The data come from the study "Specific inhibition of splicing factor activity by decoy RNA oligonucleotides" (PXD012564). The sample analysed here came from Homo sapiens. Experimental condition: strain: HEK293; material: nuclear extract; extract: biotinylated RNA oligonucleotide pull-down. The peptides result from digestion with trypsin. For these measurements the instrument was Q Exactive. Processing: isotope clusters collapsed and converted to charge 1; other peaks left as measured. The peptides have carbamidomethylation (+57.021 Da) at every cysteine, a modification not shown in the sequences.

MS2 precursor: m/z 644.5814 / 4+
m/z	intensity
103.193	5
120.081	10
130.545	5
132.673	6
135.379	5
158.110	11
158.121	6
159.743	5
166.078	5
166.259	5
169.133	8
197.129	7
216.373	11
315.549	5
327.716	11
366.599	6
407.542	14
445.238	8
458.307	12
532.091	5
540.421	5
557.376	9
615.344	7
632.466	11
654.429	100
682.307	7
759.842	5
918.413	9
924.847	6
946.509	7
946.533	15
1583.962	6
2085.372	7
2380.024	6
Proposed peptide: TFSHELSDFGLESTAGEIPVVAIR
Est. probability: 60%
Competing matches: something else (40%)
Fragment assignments: 458.307 [y4]; 557.376 [y5]; 654.429 [y6]; 327.716 [y6^2+]; 682.307 [b12^2+]; 169.133 [internal-PV-CO]; 197.129 [internal-PV]; 120.081 [imm(F)]